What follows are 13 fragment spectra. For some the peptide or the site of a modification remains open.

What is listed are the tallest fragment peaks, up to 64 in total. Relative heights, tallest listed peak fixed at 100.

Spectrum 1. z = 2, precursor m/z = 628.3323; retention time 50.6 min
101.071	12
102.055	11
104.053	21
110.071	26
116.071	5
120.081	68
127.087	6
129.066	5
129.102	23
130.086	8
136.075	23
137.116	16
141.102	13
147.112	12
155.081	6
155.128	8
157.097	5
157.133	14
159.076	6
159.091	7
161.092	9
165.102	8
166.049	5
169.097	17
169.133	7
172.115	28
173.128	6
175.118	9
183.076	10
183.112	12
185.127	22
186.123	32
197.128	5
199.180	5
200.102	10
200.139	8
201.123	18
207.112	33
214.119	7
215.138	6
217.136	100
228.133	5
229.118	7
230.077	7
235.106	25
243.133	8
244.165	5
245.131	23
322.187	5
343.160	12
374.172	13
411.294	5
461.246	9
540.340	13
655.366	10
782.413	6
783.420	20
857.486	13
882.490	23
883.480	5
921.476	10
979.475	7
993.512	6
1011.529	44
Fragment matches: 185.127 -> y1, 411.294 -> y3, 540.340 -> y4, 655.366 -> y5, 783.420 -> y6, 882.490 -> y7, 1011.529 -> y8, 245.131 -> b2, 374.172 -> b3, 993.512 -> y8-H2O, 217.136 -> a2, 343.160 -> int VQD, 101.071 -> imm. Q, 102.055 -> imm. E, 104.053 -> imm. M
Best hit: MIEVQDELLR(+10)
Reliability: 0.99
Competing matches: n/a
Modified residues: a heavy SILAC label on R10 | Taxon: Homo sapiens

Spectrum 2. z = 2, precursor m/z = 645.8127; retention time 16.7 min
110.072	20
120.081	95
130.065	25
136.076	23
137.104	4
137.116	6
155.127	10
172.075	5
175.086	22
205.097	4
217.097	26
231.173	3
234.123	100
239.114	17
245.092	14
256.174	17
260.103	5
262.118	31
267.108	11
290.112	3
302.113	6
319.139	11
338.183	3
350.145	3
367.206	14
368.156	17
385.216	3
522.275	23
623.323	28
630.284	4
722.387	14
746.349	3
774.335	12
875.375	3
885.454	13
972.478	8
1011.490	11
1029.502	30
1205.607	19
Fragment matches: 155.127 -> y1, 256.174 -> y2, 385.216 -> y3, 522.275 -> y4, 623.323 -> y5, 722.387 -> y6, 885.454 -> y7, 972.478 -> y8, 1029.502 -> y9, 262.118 -> b2, 319.139 -> b3, 137.116 -> y1-H2O, 367.206 -> y3-H2O, 1011.490 -> y9-H2O, 245.092 -> b2-NH3, 302.113 -> b3-NH3, 234.123 -> a2, 205.097 -> int FG, 239.114 -> int TH, 267.108 -> int HE, 338.183 -> int VTH, 350.145 -> int THE-H2O, 368.156 -> int THE, 110.072 -> imm. H, 120.081 -> imm. F, 136.076 -> imm. Y
Best hit: NFGSYVTHETK(+8)
Reliability: 0.99
Competing matches: n/a
Modified residues: a heavy SILAC label on K11

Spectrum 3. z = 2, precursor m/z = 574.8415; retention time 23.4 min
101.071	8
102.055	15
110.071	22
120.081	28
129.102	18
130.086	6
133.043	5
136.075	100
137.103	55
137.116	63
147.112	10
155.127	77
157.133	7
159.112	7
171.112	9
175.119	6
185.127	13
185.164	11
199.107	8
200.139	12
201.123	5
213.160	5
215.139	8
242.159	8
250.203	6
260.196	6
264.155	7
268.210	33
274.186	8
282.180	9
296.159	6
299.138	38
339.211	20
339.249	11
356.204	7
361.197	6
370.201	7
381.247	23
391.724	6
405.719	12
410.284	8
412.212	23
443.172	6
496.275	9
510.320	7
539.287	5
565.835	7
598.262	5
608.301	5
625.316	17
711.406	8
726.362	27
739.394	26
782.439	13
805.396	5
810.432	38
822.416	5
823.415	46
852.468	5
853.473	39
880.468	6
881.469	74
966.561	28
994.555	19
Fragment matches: 155.127 -> y1, 268.210 -> y2, 339.249 -> y3, 410.284 -> y4, 510.320 -> y10 2+, 296.159 -> b2, 539.287 -> b5, 739.394 -> b7, 370.201 -> b7 2+, 810.432 -> b8, 405.719 -> b8 2+, 881.469 -> b9, 994.555 -> b10, 137.116 -> y1-H2O, 608.301 -> b6-H2O, 361.197 -> b7-H2O 2+, 102.055 -> a1, 782.439 -> a8, 853.473 -> a9, 966.561 -> a10, 565.835 -> p-H2O 2+
Best hit: ER(+10)SGVSLAALK(+8)
Reliability: 0.99
Competing matches: n/a
Modified residues: a heavy SILAC label on R2 and a heavy SILAC label on K11

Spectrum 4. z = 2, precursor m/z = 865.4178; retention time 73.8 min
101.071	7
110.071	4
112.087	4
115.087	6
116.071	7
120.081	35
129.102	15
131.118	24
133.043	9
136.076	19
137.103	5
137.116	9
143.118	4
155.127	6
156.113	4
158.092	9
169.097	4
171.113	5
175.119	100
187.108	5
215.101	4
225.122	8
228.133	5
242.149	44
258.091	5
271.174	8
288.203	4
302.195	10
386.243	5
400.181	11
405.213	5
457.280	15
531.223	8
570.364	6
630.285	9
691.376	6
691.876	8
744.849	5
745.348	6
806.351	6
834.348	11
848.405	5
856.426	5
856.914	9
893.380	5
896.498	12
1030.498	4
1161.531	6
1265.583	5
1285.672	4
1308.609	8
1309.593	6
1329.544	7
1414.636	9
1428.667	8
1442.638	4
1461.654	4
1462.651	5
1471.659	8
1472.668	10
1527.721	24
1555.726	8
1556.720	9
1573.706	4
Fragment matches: 175.119 -> y1, 288.203 -> y2, 896.498 -> y7, 744.849 -> y11 2+, 242.149 -> b2, 405.213 -> b3, 834.348 -> b6, 1329.544 -> b10, 1442.638 -> b11, 1555.726 -> b12, 158.092 -> y1-NH3, 271.174 -> y2-NH3, 1030.498 -> y8-NH3, 1161.531 -> y9-NH3, 1308.609 -> y10-NH3, 1471.659 -> y11-NH3, 225.122 -> b2-NH3, 806.351 -> a6, 1527.721 -> a12, 856.914 -> p-NH3 2+, 143.118 -> int GI-CO, 171.113 -> int GI, 101.071 -> imm. Q, 112.087 -> imm. R-NH3, 120.081 -> imm. F, 136.076 -> imm. Y, 745.348 -> y11 2+ iso1, 1472.668 -> y11-NH3 iso1, 1556.720 -> b12 iso1
Best hit: LQYFMEQFYGIIR with a sodium ion in place of a proton (+21.982 Da) (unlocalised)
Reliability: 0.90
Competing matches: n/a
Taxon: Homo sapiens

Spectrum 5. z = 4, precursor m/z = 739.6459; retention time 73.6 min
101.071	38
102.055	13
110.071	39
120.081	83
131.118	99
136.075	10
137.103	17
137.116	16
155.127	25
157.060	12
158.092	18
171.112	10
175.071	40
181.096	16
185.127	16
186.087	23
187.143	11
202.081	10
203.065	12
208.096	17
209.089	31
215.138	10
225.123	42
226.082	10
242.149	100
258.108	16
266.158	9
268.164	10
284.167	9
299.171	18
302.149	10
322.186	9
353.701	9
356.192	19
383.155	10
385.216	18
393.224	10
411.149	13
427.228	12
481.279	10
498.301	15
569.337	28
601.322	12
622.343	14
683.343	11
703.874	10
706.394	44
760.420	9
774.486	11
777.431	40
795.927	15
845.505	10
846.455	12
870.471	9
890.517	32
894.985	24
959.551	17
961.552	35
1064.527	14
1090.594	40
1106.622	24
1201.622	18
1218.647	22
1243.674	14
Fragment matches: 155.127 -> y1, 284.167 -> y2, 385.216 -> y3, 498.301 -> y4, 569.337 -> y5, 706.394 -> y6, 353.701 -> y6 2+, 777.431 -> y7, 890.517 -> y8, 961.552 -> y9, 481.279 -> y9 2+, 1090.594 -> y10, 1218.647 -> y11, 242.149 -> b2, 356.192 -> b3, 427.228 -> b4, 137.116 -> y1-H2O, 266.158 -> y2-H2O, 1201.622 -> y11-NH3, 601.322 -> y11-NH3 2+, 225.123 -> b2-NH3, 158.092 -> int NA-CO, 185.127 -> int AL, 186.087 -> int NA, 187.143 -> int TL-CO, 215.138 -> int TL, 258.108 -> int EQ, 299.171 -> int NAL, 322.186 -> int LAH, 393.224 -> int ALAH, 101.071 -> imm. Q, 102.055 -> imm. E, 110.071 -> imm. H, 120.081 -> imm. F
Best hit: LQNALNEQR(+10)VEFATLQEALAHALTEK(+8)
Reliability: 0.99
Competing matches: n/a
Modified residues: a heavy SILAC label on R9 and a heavy SILAC label on K26 | Taxon: Homo sapiens

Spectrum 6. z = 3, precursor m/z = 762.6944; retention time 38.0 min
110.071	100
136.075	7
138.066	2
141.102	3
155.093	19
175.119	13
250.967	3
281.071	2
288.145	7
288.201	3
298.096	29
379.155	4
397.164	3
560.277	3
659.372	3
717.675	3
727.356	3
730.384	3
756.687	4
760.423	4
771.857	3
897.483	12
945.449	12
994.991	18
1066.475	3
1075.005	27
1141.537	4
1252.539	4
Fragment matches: 175.119 -> y1, 288.201 -> y2, 659.372 -> y6, 760.423 -> y7, 897.483 -> y8, 1141.537 -> y10, 771.857 -> y13 2+, 945.449 -> y16 2+, 994.991 -> y17 2+, 1075.005 -> y18 2+, 298.096 -> b2, 397.164 -> b3, 1066.475 -> y18-NH3 2+, 379.155 -> b3-H2O, 756.687 -> p-H2O 3+, 281.071 -> int E(na)E, 110.071 -> imm. H
Best hit: HC(cam)VTFVLHEEDHTLGNSLR and a sodium ion in place of a proton (+21.982 Da), position not fixed by the fragments
Reliability: 0.90
Competing matches: n/a
Taxon: Homo sapiens

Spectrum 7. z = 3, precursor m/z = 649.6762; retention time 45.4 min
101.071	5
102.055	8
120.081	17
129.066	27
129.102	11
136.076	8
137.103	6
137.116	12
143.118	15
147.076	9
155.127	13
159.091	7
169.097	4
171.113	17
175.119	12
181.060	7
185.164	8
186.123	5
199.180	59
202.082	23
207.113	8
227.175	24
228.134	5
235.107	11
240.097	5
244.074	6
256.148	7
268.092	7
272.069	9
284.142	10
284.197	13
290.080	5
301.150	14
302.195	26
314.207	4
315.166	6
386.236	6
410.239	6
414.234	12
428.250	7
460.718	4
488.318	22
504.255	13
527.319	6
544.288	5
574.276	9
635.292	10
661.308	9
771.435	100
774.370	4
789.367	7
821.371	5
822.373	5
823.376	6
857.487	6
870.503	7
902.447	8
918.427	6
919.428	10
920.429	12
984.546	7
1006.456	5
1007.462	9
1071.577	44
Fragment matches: 175.119 -> y1, 574.276 -> y5, 661.308 -> y6, 789.367 -> y7, 902.447 -> y8, 544.288 -> y10 2+, 171.113 -> b2, 284.197 -> b3, 774.370 -> y14-NH3 2+, 143.118 -> a2, 101.071 -> imm. Q, 120.081 -> imm. F
Best hit: AVLVQFSN(deam)GKLQSPGNMR
Reliability: 0.85
Competing matches: n/a
Modified residues: deamidation on N8 | Taxon: Homo sapiens

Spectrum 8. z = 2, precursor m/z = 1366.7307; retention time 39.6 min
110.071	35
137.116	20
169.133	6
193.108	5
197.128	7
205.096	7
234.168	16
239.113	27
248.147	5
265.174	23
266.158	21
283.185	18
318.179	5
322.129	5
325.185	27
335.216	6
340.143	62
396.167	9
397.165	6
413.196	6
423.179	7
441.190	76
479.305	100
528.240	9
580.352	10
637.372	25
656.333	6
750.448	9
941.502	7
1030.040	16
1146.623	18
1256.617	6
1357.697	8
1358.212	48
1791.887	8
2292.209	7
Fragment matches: 283.185 -> y2, 479.305 -> y4, 580.352 -> y5, 637.372 -> y6, 750.448 -> y7, 1030.040 -> y19 2+, 1146.623 -> y21 2+, 340.143 -> b3, 441.190 -> b4, 941.502 -> b9, 1256.617 -> b12, 137.116 -> y1-H2O, 265.174 -> y2-H2O, 266.158 -> y2-NH3, 322.129 -> b3-H2O, 423.179 -> b4-H2O, 656.333 -> b6-H2O, 413.196 -> a4, 1358.212 -> p-NH3 2+, 169.133 -> int PV-CO, 197.128 -> int PV, 234.168 -> int PK(+8), 239.113 -> int HT, 318.179 -> int FLG, 325.185 -> int PVQ, 335.216 -> int TPK(+8), 110.071 -> imm. H
Best hit: AMHTPK(+8)PAVGEEK(+8)DINTFLGTPVQK(+8)
Reliability: 0.90
Competing matches: n/a
Modified residues: a heavy SILAC label on K6, a heavy SILAC label on K13 and a heavy SILAC label on K25 | Taxon: Homo sapiens

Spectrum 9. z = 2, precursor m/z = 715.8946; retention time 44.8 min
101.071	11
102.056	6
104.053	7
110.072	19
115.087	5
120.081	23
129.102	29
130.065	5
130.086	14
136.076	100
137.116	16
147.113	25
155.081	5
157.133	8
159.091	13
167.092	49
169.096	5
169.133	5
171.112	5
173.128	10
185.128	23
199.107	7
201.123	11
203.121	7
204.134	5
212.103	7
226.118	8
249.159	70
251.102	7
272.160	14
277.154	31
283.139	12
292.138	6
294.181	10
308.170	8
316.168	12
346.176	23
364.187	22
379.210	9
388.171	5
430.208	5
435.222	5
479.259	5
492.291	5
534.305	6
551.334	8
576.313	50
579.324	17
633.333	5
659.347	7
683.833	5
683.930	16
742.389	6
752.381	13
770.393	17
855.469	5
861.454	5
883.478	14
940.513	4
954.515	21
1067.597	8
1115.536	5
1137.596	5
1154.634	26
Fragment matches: 147.113 -> y1, 294.181 -> y2, 479.259 -> y4, 576.313 -> y5, 770.393 -> y6, 883.478 -> y7, 954.515 -> y8, 1067.597 -> y9, 534.305 -> y9 2+, 1154.634 -> y10, 659.347 -> y11 2+, 277.154 -> b2, 364.187 -> b3, 855.469 -> b7, 1137.596 -> b10, 129.102 -> y1-H2O, 130.086 -> y1-NH3, 346.176 -> b3-H2O, 249.159 -> a2, 157.133 -> int LA-CO, 173.128 -> int SL-CO, 185.128 -> int LA, 201.123 -> int SL, 212.103 -> int PN, 251.102 -> int YS, 272.160 -> int SLA, 283.139 -> int PNA, 292.138 -> int H(cam)P, 308.170 -> int LH(cam), 379.210 -> int ALH(cam), 430.208 -> int PNAF, 435.222 -> int YSLA, 492.291 -> int LALH(cam), 110.072 -> imm. H, 120.081 -> imm. F, 136.076 -> imm. Y
Best hit: LYSLALH(cam)PNAFK
Reliability: 0.90
Competing matches: n/a
Modified residues: carbamidomethylation on H7 | Taxon: Homo sapiens

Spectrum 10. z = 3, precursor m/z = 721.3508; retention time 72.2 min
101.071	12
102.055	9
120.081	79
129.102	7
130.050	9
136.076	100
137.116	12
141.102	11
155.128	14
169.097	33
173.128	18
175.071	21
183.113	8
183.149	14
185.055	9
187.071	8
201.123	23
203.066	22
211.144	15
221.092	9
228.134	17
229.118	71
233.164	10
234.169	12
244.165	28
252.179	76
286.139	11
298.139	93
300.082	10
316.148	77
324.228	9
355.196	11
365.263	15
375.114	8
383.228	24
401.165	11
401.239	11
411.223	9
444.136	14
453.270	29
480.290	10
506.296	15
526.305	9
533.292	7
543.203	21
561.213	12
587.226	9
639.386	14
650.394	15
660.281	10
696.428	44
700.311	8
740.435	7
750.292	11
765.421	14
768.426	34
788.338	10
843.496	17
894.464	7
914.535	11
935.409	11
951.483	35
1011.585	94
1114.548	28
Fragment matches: 155.128 -> y1, 252.179 -> y2, 365.263 -> y3, 480.290 -> y4, 650.394 -> y6, 765.421 -> y7, 894.464 -> y8, 951.483 -> y9, 1114.548 -> y10, 203.066 -> b2, 375.114 -> b4, 561.213 -> b6, 660.281 -> b7, 788.338 -> b8, 935.409 -> b9, 137.116 -> y1-H2O, 234.169 -> y2-H2O, 185.055 -> b2-H2O, 300.082 -> b3-H2O, 444.136 -> b5-H2O, 543.203 -> b6-H2O, 175.071 -> a2, 286.139 -> int DGL, 401.165 -> int DGLD, 101.071 -> imm. Q, 102.055 -> imm. E, 120.081 -> imm. F, 136.076 -> imm. Y
Best hit: DSDGSVVQFLYGEDGLDIPK(+8)
Reliability: 0.99
Competing matches: n/a
Modified residues: a heavy SILAC label on K20 | Taxon: Homo sapiens

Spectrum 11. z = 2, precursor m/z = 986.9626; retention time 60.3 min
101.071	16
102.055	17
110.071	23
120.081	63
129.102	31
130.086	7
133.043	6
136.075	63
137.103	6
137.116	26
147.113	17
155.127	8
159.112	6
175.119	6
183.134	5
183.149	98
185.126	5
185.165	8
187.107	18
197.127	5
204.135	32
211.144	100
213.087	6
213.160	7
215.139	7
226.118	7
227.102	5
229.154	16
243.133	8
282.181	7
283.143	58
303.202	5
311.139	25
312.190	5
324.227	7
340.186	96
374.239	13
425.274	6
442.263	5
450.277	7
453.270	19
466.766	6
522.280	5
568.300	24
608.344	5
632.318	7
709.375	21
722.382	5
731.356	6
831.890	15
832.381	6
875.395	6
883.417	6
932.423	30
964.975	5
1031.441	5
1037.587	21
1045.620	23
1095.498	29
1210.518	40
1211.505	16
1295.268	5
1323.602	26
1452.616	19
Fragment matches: none
Best hit: no confident match

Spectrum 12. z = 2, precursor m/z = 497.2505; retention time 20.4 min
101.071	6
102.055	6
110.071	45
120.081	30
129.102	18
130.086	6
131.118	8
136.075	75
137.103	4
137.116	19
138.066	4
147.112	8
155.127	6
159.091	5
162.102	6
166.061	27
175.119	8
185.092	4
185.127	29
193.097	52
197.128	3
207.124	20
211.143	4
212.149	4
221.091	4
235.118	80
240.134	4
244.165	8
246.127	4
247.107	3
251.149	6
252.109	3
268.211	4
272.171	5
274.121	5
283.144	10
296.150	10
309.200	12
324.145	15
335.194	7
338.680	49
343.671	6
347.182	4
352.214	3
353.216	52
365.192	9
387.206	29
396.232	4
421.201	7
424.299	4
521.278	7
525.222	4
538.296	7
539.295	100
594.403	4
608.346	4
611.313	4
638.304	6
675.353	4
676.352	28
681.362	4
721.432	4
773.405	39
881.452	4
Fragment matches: 185.127 -> y1, 353.216 -> y3, 539.295 -> y4, 676.352 -> y5, 338.680 -> y5 2+, 773.405 -> y6, 387.206 -> y6 2+, 221.091 -> b2, 193.097 -> a2, 207.124 -> int PH-CO, 235.118 -> int PH, 296.150 -> int HW-CO, 324.145 -> int HW, 110.071 -> imm. H, 136.075 -> imm. Y, 159.091 -> imm. W
Best hit: GYPHWPAR(+10)
Reliability: 0.98
Competing matches: n/a
Modified residues: a heavy SILAC label on R8

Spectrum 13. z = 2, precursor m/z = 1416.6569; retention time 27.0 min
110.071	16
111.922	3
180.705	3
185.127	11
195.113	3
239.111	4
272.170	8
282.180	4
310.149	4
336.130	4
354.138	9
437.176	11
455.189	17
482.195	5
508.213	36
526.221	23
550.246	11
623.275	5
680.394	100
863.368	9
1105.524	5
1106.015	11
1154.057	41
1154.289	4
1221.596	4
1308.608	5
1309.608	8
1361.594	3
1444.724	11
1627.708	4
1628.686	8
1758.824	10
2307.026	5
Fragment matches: 185.127 -> y1, 680.394 -> y6, 1221.596 -> y11, 1308.608 -> y12, 1444.724 -> y13, 1105.524 -> y20 2+, 1154.057 -> y21 2+, 354.138 -> b3, 455.189 -> b4, 526.221 -> b5, 623.275 -> b6, 336.130 -> b3-H2O, 437.176 -> b4-H2O, 508.213 -> b5-H2O, 195.113 -> int PP, 239.111 -> int HT, 310.149 -> int HTA, 550.246 -> int PPPEE, 110.071 -> imm. H
Best hit: SEHTAPPPEEPTDK(+8)SPEAEDPLGVER(+10)
Reliability: 0.90
Competing matches: n/a
Modified residues: a heavy SILAC label on K14 and a heavy SILAC label on R26 | Taxon: Homo sapiens

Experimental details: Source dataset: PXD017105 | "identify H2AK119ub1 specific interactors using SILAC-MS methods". The sample material stems from Homo sapiens. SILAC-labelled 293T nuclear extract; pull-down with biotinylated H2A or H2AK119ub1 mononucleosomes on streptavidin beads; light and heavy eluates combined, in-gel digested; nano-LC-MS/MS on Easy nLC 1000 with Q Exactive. Sample details: strain: HEK293T; material: nuclear extract pull-down; extract: mononucleosome pull-down, in-gel digest; bait: H2AK119ub1 mononucleosome and unmodified H2A mononucleosome mixed. Protease for the digest: trypsin. Measured on Q Exactive (HCD).